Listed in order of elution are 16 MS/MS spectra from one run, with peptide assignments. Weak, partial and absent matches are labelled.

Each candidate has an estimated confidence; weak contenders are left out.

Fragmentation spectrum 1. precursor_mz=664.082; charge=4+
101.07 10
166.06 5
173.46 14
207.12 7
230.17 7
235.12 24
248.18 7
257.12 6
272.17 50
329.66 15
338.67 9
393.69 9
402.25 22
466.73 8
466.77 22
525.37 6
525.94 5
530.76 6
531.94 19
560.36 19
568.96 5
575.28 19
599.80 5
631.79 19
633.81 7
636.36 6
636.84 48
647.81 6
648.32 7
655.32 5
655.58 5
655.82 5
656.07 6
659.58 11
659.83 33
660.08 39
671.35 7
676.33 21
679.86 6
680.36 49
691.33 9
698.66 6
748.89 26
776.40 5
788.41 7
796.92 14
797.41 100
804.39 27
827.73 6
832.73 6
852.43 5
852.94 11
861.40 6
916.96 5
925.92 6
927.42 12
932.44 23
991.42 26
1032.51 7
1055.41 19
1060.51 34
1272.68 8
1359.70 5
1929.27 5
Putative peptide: [TMT6plex]-GC[Carbamidomethyl]QTQQQPHSPQN[Deamidated]ESRPSK[TMT6plex], 0.90; else [TMT6plex]-GC[Carbamidomethyl]QTQQQPHSPQ[Deamidated]NESRPSK[TMT6plex], 0.05
Localization is not certain.
Mods: a TMT 6/10/11-plex tag on the N-terminus, carbamidomethylation on C2, deamidation on N13 and a TMT 6/10/11-plex tag on K19
Explained intensity: 75%
Protein: Sperm mitochondrial-associated cysteine-rich protein (SMCP, P49901)
Fragment annotation (top candidate): 101.07 (immonium Q), 207.12 (internal PH-CO), 230.17 (tag ion), 235.12 (internal PH), 257.12 (internal QQ), 272.17 (y3-NH3++), 402.25 (y5++), 466.77 (y6++), 531.94 (y12+++), 560.36 (y3), 575.28 (b3), 636.84 (y9++), 647.81 (b9++), 648.32 (b9++ M+1), 659.58 (parent-H2O++++), 659.83 (parent-NH3++++), 660.08 (parent-NH3++++ M+1), 671.35 (y10-H2O++), 676.33 (b4), 680.36 (y10++), 691.33 (b10++), 698.66 (b16+++), 748.89 (y11++), 776.40 (a5), 788.41 (y12-H2O++), 797.41 (y12++), 804.39 (b5), 852.43 (y13-H2O++), 852.94 (y13-NH3++), 861.40 (b13++), 916.96 (y14-NH3++), 925.92 (b14++), 932.44 (b6), 1032.51 (a7), 1060.51 (b7), 1272.68 (y9), 1359.70 (y10)

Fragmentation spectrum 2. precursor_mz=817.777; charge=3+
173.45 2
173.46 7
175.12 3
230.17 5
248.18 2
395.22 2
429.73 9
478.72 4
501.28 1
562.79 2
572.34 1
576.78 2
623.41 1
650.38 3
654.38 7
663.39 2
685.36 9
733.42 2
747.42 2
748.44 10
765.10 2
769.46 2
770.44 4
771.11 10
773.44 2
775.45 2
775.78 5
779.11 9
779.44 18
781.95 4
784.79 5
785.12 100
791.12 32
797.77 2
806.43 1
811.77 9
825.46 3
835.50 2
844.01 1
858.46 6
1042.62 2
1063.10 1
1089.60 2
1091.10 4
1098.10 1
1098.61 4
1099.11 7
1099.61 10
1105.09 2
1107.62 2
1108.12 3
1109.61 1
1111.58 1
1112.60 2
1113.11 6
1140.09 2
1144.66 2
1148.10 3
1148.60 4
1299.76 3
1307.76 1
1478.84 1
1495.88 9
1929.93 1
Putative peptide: [TMT6plex]-TSSQRS[Phospho]PVGVTK[TMT6plex]PSPQTR, 0.85
Mods: a TMT 6/10/11-plex tag on the N-terminus, phosphorylation on S6 and a TMT 6/10/11-plex tag on K12
Explained intensity: 49%
Protein: IQ domain-containing protein N (IQCN, Q9H0B3)
Fragment annotation: 175.12 (y1), 230.17 (tag ion), 395.22 (b5++), 429.73 (b6-H3PO4++), 478.72 (b6++), 501.28 (y4), 572.34 (y8++), 576.78 (b8++), 650.38 (y10++), 685.36 (y6), 748.44 (y12++), 785.12 (parent-H3PO4+++), 811.77 (parent-H2O+++), 858.46 (b6-H3PO4), 1042.62 (y7), 1299.76 (y10), 1478.84 (y12-NH3), 1495.88 (y12)

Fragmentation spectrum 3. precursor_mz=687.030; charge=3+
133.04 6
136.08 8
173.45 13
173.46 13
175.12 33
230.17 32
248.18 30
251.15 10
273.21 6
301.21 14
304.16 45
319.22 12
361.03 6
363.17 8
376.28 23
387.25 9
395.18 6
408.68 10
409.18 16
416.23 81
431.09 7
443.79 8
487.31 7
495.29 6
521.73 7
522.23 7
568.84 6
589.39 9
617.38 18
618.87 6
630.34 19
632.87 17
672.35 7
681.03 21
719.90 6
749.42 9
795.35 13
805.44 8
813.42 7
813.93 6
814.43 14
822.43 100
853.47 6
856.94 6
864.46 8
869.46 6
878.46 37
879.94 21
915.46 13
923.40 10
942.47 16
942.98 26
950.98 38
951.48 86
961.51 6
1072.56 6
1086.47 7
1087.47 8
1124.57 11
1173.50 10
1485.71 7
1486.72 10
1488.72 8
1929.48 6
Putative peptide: [TMT6plex]-AN[Deamidated]K[TMT6plex]ISYQSSSTEER, 0.99
Mods: a TMT 6/10/11-plex tag on the N-terminus, deamidation on N2 and a TMT 6/10/11-plex tag on K3
Explained intensity: 52%
Protein: Semenogelin-1 (SEMG1, P04279)
Fragment annotation: 136.08 (immonium Y), 175.12 (y1), 230.17 (tag ion), 273.21 (a1), 301.21 (b1), 304.16 (y2), 387.25 (b3++), 416.23 (b2), 443.79 (b4++), 487.31 (b5++), 568.84 (b6++), 632.87 (b7++), 681.03 (parent-H2O+++), 719.90 (b9++), 795.35 (y7), 813.42 (y12-H2O++), 822.43 (y12++), 869.46 (b12-H2O++), 878.46 (b12++), 879.94 (y13++), 923.40 (y8), 942.98 (b13++), 1086.47 (y9), 1087.47 (y9 M+1), 1173.50 (y10)

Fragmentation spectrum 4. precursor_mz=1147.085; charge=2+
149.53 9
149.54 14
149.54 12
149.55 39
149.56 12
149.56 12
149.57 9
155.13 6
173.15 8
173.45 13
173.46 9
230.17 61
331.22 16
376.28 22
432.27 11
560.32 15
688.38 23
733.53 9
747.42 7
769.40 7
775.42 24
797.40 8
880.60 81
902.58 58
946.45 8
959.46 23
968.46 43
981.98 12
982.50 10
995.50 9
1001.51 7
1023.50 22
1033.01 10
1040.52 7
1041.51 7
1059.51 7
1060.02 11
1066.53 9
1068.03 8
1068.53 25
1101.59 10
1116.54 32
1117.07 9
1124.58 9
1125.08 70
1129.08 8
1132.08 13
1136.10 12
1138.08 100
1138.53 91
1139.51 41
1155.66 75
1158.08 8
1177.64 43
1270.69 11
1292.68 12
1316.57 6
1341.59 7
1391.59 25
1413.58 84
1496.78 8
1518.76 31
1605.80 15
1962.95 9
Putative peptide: [TMT6plex]-TTQQSPEDC[Carbamidomethyl]DFK[TMT6plex]K[TMT6plex], carrying a sodium ion in place of a proton (+21.982 Da) at an undetermined site, 0.90
Protein: Cathelicidin antimicrobial peptide (CAMP, P49913)
Fragment annotation: 230.17 (tag ion), 331.22 (b1), 376.28 (y1), 432.27 (b2), 560.32 (b3), 688.38 (b4), 733.53 (y2), 747.42 (a5), 775.42 (b5), 880.60 (y3), 959.46 (b12++), 981.98 (y12++), 995.50 (a7), 1023.50 (b7), 1138.08 (parent-H2O++), 1138.53 (b8), 1155.66 (y5), 1270.69 (y6), 1413.58 (b10), 1518.76 (y8), 1605.80 (y9), 1962.95 (y12)

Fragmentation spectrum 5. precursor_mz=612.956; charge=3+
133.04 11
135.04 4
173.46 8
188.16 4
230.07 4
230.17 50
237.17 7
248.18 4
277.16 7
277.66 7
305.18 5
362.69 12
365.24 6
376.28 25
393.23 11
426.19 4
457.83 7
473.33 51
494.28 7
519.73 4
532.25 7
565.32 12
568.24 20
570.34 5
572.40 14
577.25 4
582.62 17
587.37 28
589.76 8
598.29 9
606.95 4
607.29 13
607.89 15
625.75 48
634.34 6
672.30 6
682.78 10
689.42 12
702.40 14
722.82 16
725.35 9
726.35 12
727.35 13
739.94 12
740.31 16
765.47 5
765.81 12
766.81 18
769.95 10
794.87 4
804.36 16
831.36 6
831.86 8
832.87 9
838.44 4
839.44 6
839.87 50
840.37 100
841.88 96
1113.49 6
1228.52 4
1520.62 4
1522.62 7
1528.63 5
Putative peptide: not identified

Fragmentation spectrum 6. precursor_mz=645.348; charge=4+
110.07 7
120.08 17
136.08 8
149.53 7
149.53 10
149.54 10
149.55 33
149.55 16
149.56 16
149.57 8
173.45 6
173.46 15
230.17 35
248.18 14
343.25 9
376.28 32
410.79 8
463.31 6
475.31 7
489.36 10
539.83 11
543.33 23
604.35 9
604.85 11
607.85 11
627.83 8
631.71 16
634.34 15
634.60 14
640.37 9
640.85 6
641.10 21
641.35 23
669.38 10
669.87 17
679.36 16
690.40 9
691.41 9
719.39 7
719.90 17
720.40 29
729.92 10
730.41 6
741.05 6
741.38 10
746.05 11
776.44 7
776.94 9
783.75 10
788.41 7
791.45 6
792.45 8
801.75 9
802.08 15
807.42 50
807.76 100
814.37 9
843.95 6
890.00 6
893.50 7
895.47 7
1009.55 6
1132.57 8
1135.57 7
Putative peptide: [TMT6plex]-IAEFTTNLTEEEEK[TMT6plex]SK[TMT6plex] and a sodium ion in place of a proton (+21.982 Da), position not fixed by the fragments, 0.90
Protein: Myosin-9 (MYH9, P35579)
Fragment annotation: 120.08 (immonium F), 230.17 (tag ion), 343.25 (b1), 376.28 (y1), 410.79 (y3++), 463.31 (y2), 475.31 (y4++), 539.83 (y5++), 543.33 (b3), 604.35 (y6++), 604.85 (y6++ M+1), 640.85 (parent-H2O++++), 641.10 (parent-NH3++++), 641.35 (parent-NH3++++ M+1), 679.36 (y13+++), 690.40 (b4), 746.05 (y15+++), 791.45 (b5), 843.95 (y10++)

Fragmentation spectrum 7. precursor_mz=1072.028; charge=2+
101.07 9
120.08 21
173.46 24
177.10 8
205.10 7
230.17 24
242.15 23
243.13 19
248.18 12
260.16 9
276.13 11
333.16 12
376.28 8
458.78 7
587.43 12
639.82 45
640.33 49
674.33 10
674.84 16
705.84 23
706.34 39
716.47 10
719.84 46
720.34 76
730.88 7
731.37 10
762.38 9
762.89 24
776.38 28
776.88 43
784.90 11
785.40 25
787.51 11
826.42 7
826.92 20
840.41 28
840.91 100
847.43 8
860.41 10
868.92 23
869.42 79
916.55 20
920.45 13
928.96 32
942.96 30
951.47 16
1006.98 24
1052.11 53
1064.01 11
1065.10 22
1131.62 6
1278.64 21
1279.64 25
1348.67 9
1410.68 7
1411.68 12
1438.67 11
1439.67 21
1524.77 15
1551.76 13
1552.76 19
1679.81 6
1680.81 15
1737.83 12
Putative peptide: [TMT6plex]-K[TMT6plex]EAESC[Carbamidomethyl]DC[Carbamidomethyl]LQGFQL, 0.99
Mods: a TMT 6/10/11-plex tag on the N-terminus, a TMT 6/10/11-plex tag on K1, carbamidomethylation on C6 and carbamidomethylation on C8
Explained intensity: 46%
Fragment annotation: 101.07 (immonium Q), 120.08 (immonium F), 230.17 (tag ion), 242.15 (y2-H2O), 243.13 (y2-NH3), 260.16 (y2), 333.16 (internal QGF), 587.43 (b1), 639.82 (b7++), 640.33 (b7++ M+1), 716.47 (b2), 719.84 (b8++), 720.34 (b8++ M+1), 776.38 (b9++), 776.88 (b9++ M+1), 787.51 (b3), 840.41 (b10++), 860.41 (b11-NH3++), 868.92 (b11++), 916.55 (b4), 1278.64 (b7), 1279.64 (b7 M+1), 1410.68 (a8), 1411.68 (a8 M+1), 1438.67 (b8), 1551.76 (b9), 1552.76 (b9 M+1), 1679.81 (b10)

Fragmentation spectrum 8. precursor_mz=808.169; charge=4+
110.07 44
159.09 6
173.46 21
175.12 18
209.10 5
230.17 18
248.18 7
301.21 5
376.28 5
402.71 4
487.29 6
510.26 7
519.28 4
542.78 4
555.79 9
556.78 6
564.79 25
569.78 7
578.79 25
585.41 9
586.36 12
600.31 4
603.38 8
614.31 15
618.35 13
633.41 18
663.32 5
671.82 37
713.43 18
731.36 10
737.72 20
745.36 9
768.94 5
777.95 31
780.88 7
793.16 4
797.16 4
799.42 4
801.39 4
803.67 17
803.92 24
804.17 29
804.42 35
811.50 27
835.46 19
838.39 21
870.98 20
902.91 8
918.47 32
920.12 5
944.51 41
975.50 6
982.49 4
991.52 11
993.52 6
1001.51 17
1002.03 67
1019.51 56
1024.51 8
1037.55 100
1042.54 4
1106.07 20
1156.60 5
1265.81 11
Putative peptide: [TMT6plex]-AWVW[Dioxidation]NTHADFADEC[Carbamidomethyl]PK[TMT6plex]PELLAIR, 0.45; else [TMT6plex]-AW[Dioxidation]VWNTHADFADEC[Carbamidomethyl]PK[TMT6plex]PELLAIR, 0.45
Localization is not certain.
Protein: Ran-specific GTPase-activating protein (RANBP1, P43487)
Fragment annotation (top candidate): 110.07 (immonium H), 159.09 (immonium W), 175.12 (y1), 209.10 (internal HA), 230.17 (tag ion), 301.21 (b1), 487.29 (b2), 569.78 (b7-H2O++), 578.79 (b7++), 585.41 (y5), 586.36 (b3), 614.31 (b8++), 633.41 (y9++), 671.82 (b9++), 713.43 (y10++), 737.72 (y17+++), 745.36 (b10++), 768.94 (y11-H2O++), 777.95 (y11++), 780.88 (b11++), 803.67 (parent-H2O++++), 803.92 (parent-NH3++++), 804.17 (parent-NH3++++ M+1), 804.42 (b4), 811.50 (y7), 835.46 (y12++), 838.39 (b12++), 870.98 (y13++), 902.91 (b13++), 918.47 (b5), 920.12 (b19+++), 944.51 (y14++), 991.52 (a6), 993.52 (y15-NH3++), 1001.51 (b6-H2O), 1002.03 (y15++), 1019.51 (b6), 1037.55 (y16++), 1106.07 (y17++), 1265.81 (y9)

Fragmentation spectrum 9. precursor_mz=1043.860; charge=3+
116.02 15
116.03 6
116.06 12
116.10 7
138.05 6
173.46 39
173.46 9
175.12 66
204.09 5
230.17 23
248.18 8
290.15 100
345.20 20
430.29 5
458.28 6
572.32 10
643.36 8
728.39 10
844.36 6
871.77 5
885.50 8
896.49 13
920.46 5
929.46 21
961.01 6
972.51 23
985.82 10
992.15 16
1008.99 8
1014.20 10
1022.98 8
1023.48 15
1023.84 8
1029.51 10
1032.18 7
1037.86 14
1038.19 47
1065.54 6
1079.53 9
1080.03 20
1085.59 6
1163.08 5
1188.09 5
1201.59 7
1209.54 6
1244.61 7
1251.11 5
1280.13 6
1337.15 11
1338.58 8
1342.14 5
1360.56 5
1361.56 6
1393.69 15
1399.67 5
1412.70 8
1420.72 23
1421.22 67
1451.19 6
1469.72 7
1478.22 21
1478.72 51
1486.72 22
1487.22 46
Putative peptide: [TMT6plex]-DINAYNC[Carbamidomethyl]EEPTEK[TMT6plex]LPFPIIDDR + a sodium ion in place of a proton (+21.982 Da) (site open), 0.90
Protein: Peroxiredoxin-6 (PRDX6, P30041)
Fragment annotation: 175.12 (y1), 230.17 (tag ion), 290.15 (y2), 345.20 (b1), 430.29 (a2), 458.28 (b2), 572.32 (b3), 643.36 (b4), 728.39 (y6), 896.49 (y13++), 920.46 (b6), 961.01 (y14++), 972.51 (y8), 1022.98 (b13++), 1023.48 (b13++ M+1), 1037.86 (parent-H2O+++), 1038.19 (parent-NH3+++), 1079.53 (b14++), 1080.03 (b14++ M+1), 1085.59 (y9), 1201.59 (b16++), 1209.54 (b8), 1338.58 (b9), 1420.72 (b20++), 1421.22 (b20++ M+1), 1469.72 (b21-NH3++), 1478.22 (b21++), 1478.72 (b21++ M+1)

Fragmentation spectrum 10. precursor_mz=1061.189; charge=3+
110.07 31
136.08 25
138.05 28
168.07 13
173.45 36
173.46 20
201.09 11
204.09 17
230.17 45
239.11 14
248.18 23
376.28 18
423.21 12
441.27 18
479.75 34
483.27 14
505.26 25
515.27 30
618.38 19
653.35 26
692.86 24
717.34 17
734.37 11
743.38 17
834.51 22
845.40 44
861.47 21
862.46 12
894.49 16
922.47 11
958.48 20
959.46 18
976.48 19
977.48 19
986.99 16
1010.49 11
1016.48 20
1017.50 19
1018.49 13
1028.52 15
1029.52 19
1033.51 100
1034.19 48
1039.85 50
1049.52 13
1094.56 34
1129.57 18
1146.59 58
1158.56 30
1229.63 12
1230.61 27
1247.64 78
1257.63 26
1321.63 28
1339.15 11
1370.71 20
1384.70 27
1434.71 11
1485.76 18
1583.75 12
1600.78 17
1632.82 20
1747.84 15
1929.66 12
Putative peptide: [TMT6plex]-M[Oxidation]GAPDAGLAEYLFDTHTLGNEN[Deamidated]K[TMT6plex]QN, 0.55; else [TMT6plex]-M[Oxidation]GAPDAGLAEYLFDTHTLGN[Deamidated]ENK[TMT6plex]QN, 0.40
Localization is not certain.
Protein: Ferritin, mitochondrial (FTMT, Q8N4E7)
Fragment annotation (top candidate): 110.07 (immonium H), 136.08 (immonium Y), 201.09 (internal AE), 230.17 (tag ion), 239.11 (internal TH), 441.27 (b3-CH4SO), 479.75 (y6-H2O++), 505.26 (b3), 618.38 (y3), 653.35 (b5-CH4SO), 692.86 (y10++), 717.34 (b5), 734.37 (y11-H2O++), 743.38 (y11++), 845.40 (b7), 862.46 (y5), 894.49 (b8-CH4SO), 922.47 (y14-NH3++), 958.48 (b8), 959.46 (y6-NH3), 976.48 (y6), 977.48 (y6 M+1), 1016.48 (y7-NH3), 1018.49 (b17++), 1029.52 (b9), 1033.51 (y7), 1039.85 (parent-CH4SO+++), 1094.56 (b10-CH4SO), 1129.57 (y8-NH3), 1146.59 (y8), 1158.56 (b10), 1229.63 (y9-H2O), 1230.61 (y9-NH3), 1247.64 (y9), 1257.63 (b11-CH4SO), 1321.63 (b11), 1339.15 (y22++), 1370.71 (b12-CH4SO), 1384.70 (y10), 1434.71 (b12), 1485.76 (y11), 1583.75 (y12-NH3), 1600.78 (y12), 1632.82 (b14-CH4SO), 1747.84 (y13)

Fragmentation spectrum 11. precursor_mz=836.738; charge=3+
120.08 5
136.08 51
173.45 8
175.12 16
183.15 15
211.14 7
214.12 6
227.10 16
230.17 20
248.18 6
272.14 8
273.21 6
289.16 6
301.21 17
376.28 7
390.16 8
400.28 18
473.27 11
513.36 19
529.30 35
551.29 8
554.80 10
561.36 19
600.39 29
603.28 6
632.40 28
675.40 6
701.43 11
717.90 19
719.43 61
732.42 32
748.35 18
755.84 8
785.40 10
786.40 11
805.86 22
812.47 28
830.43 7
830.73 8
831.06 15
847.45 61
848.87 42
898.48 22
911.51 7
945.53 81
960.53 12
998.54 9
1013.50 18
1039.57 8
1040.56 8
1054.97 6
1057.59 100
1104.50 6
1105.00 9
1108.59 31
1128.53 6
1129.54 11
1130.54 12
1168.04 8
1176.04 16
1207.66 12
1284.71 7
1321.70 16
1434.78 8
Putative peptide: [TMT6plex]-AVISPDGEC[Carbamidomethyl]SIDDLSFYVNR + a sodium ion in place of a proton (+21.982 Da) (site open), 0.90
Protein: A-kinase anchor protein 4 (AKAP4, Q5JQC9)
Fragment annotation: 120.08 (immonium F), 136.08 (immonium Y), 175.12 (y1), 230.17 (tag ion), 272.14 (y2-NH3), 273.21 (a1), 289.16 (y2), 301.21 (b1), 400.28 (b2), 513.36 (b3), 551.29 (y4), 600.39 (b4), 755.84 (y12++), 785.40 (y6), 812.47 (b6), 830.73 (parent-H2O+++), 831.06 (parent-NH3+++), 848.87 (y14++), 898.48 (y7), 998.54 (b8), 1013.50 (y8), 1054.97 (y18++), 1104.50 (y19++), 1105.00 (y19++ M+1)

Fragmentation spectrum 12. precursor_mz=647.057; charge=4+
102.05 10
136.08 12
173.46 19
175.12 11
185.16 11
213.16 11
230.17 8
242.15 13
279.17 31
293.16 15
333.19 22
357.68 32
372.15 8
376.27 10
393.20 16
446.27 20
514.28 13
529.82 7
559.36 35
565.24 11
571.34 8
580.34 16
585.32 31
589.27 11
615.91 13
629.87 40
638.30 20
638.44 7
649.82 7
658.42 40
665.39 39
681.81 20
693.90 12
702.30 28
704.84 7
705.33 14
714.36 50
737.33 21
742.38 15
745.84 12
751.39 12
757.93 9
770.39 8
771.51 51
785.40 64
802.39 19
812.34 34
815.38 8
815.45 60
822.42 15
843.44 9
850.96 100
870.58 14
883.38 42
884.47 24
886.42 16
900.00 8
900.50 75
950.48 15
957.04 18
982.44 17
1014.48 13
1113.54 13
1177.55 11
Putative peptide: [TMT6plex]-GTGS[Phospho]AEAVLQNAYQAIHNEM[Oxidation]R, 0.80; else [TMT6plex]-GT[Phospho]GSAEAVLQNAYQAIHNEM[Oxidation]R, 0.15
Localization is not certain.
Protein: A-kinase anchor protein 3 (AKAP3, O75969)
Fragment annotation (top candidate): 102.05 (immonium E), 136.08 (immonium Y), 175.12 (y1), 230.17 (tag ion), 514.28 (b4-H3PO4), 565.24 (y4), 585.32 (b5-H3PO4), 589.27 (y9++), 638.30 (y5-CH4SO), 649.82 (y11-CH4SO++), 681.81 (y11++), 702.30 (y5), 714.36 (b6-H3PO4), 737.33 (y12-NH3++), 745.84 (y12++), 751.39 (y6-CH4SO), 770.39 (y13-CH4SO++), 785.40 (b7-H3PO4), 802.39 (y13++), 812.34 (b6), 815.38 (y6), 822.42 (y7-CH4SO), 883.38 (b7), 884.47 (b8-H3PO4), 886.42 (y7), 950.48 (y8-CH4SO), 982.44 (b8), 1014.48 (y8), 1113.54 (y9-CH4SO), 1177.55 (y9)

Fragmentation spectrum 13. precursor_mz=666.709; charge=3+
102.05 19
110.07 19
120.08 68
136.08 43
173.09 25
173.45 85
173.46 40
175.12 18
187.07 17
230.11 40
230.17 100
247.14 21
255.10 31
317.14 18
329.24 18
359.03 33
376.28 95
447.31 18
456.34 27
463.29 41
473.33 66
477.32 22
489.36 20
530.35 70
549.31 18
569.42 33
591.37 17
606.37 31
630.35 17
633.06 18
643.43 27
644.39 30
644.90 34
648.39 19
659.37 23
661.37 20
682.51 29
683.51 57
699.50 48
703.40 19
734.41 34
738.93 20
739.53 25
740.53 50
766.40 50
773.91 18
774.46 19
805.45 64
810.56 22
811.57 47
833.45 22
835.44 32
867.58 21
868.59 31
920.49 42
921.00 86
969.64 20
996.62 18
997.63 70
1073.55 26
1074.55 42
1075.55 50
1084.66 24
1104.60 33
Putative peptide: unknown

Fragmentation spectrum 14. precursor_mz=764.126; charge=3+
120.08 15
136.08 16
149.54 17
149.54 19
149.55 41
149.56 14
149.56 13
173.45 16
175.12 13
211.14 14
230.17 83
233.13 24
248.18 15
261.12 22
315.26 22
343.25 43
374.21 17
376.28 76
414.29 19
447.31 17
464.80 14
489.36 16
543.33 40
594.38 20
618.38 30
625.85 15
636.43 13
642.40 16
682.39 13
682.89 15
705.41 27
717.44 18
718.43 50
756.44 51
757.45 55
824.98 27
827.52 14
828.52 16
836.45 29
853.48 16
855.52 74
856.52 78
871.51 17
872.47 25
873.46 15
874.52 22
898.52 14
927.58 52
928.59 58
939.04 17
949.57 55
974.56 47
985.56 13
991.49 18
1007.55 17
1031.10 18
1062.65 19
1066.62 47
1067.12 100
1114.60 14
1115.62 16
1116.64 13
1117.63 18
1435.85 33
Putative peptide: unidentified

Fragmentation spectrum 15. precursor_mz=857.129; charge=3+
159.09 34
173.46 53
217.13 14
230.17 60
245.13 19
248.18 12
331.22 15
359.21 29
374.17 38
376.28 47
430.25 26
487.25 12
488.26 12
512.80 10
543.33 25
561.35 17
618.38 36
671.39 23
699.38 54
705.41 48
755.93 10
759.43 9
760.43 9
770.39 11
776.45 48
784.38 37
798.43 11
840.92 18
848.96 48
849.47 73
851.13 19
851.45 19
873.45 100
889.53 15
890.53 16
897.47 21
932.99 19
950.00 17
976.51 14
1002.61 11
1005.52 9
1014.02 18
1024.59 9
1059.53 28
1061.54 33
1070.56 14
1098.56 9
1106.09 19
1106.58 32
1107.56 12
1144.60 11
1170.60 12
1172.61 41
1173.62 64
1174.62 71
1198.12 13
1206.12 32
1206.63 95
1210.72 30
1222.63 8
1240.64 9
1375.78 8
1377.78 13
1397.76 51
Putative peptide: [TMT6plex]-EALQSDWLPFELLASGGQK[TMT6plex] + a sodium ion in place of a proton (+21.982 Da) (site open), 0.90
Protein: UBX domain-containing protein 6 (UBXN6, Q9BZV1)
Fragment annotation: 159.09 (immonium W), 217.13 (internal PF-CO), 230.17 (tag ion), 245.13 (internal PF), 331.22 (a1), 359.21 (b1), 376.28 (y1), 430.25 (b2), 543.33 (b3), 561.35 (y3), 618.38 (y4), 671.39 (b4), 699.38 (y11++), 705.41 (y5), 755.93 (y12++), 759.43 (y6-NH3), 776.45 (y6), 848.96 (y13++), 849.47 (y13++ M+1), 851.13 (parent-H2O+++), 851.45 (parent-NH3+++), 873.45 (b6), 889.53 (y7), 890.53 (y7 M+1), 897.47 (y14-H2O++), 950.00 (y15++), 1002.61 (y8), 1005.52 (y16-NH3++), 1014.02 (y16++), 1059.53 (b7), 1070.56 (y17++), 1106.09 (y18++), 1106.58 (y18++ M+1), 1172.61 (b8), 1397.76 (y11)

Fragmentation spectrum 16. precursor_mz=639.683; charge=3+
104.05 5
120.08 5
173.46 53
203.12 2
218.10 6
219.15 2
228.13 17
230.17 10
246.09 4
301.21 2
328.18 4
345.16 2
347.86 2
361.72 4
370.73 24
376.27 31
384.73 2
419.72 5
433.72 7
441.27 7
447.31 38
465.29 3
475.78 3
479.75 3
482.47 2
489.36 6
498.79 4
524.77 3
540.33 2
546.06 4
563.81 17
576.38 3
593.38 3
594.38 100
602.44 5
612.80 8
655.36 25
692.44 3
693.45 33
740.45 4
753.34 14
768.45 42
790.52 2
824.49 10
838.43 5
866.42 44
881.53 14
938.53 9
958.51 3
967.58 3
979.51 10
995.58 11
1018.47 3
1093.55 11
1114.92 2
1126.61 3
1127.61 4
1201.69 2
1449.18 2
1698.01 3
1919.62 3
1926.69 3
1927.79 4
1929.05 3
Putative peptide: [TMT6plex]-AVAS[Phospho]DILNMVFAK[TMT6plex], 0.95
Mods: a TMT 6/10/11-plex tag on the N-terminus, phosphorylation on S4 and a TMT 6/10/11-plex tag on K13
Explained intensity: 68%
Protein: Fibrous sheath-interacting protein 2 (FSIP2, Q5CZC0)
Fragment annotation: 104.05 (immonium M), 120.08 (immonium F), 218.10 (internal NM-CO), 228.13 (internal LN), 230.17 (tag ion), 246.09 (internal NM), 301.21 (b1), 345.16 (internal NMV), 376.27 (y1), 447.31 (y2), 540.33 (b4-H3PO4), 594.38 (y3), 655.36 (b5-H3PO4), 693.45 (y4), 753.34 (b5), 768.45 (b6-H3PO4), 824.49 (y5), 838.43 (a6), 866.42 (b6), 881.53 (b7-H3PO4), 938.53 (y6), 979.51 (b7), 995.58 (b8-H3PO4), 1093.55 (b8), 1126.61 (b9-H3PO4), 1127.61 (b9-H3PO4 M+1)

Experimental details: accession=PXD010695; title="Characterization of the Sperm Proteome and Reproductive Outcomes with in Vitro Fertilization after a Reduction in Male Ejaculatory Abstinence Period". This one is from Homo sapiens. Sample details: material: sperm from semen; clinical group: normal. Digestion enzyme: trypsin. Acquired on Orbitrap Fusion with HCD.